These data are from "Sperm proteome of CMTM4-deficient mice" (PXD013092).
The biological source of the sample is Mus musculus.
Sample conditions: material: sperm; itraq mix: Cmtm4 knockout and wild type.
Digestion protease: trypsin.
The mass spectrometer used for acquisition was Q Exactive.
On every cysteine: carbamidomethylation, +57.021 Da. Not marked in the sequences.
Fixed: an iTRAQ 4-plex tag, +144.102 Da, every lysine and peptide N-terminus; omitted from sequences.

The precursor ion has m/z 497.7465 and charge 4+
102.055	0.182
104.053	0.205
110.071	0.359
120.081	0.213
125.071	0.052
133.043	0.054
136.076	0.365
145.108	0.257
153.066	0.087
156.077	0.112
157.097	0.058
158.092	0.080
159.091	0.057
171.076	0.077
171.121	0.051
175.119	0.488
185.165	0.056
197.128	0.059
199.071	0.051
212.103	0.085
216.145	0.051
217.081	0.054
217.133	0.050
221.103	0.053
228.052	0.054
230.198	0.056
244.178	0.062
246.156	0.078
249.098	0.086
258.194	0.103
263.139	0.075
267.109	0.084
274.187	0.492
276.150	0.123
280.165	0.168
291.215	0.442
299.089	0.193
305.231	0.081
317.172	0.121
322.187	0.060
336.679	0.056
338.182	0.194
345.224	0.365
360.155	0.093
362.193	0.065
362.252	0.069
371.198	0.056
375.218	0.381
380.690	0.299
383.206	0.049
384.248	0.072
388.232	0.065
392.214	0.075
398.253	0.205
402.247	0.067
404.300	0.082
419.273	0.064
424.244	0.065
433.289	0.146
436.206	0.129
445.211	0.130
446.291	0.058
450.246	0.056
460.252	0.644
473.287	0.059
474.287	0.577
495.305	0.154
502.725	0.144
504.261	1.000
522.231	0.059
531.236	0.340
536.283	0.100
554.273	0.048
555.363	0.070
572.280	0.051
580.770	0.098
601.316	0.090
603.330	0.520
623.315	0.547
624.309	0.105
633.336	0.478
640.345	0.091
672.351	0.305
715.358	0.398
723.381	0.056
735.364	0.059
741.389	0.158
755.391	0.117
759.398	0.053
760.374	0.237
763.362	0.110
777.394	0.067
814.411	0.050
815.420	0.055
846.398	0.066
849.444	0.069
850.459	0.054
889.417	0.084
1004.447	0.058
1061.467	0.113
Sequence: IMDPNIVGN(+0.98)EHYDVAR
Chance of being right: 99%
Modifications: deamidation on N9 | Formula: C83[13C]3H134N23[15N]O28S | Calculated mass: 1986.9591 Da | Share of listed intensity explained: 46% | Bonds covered: 14 of 15 | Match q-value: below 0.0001 | Protein: ATP synthase F(1) complex catalytic subunit beta, mitochondrial (Atp5f1b, P56480) | Location: 407-422
Fragment assignments: y1 at 175.119; y2 at 246.156; y3 at 345.224; y4 at 460.252; y5 at 623.315; y6 at 760.374; y6^2 at 380.690; y7 at 889.417; y7^2 at 445.211; y8 at 1004.447; y8^2 at 502.725; y9 at 1061.467; y9^2 at 531.236; y10^2 at 580.770; b1 at 258.194; b3 at 504.261; b4 at 601.316; b5 at 715.358; y1-NH3 at 158.092; y7-H2O^2 at 436.206; y9-H2O^2 at 522.231; a1 at 230.198; int(VG) at 157.097; int(PN) at 212.103; int(EH-H2O) at 249.098; int(EH) at 267.109; imm. E at 102.055; imm. M at 104.053; imm. H at 110.071; imm. Y at 136.076; intact tag at 145.108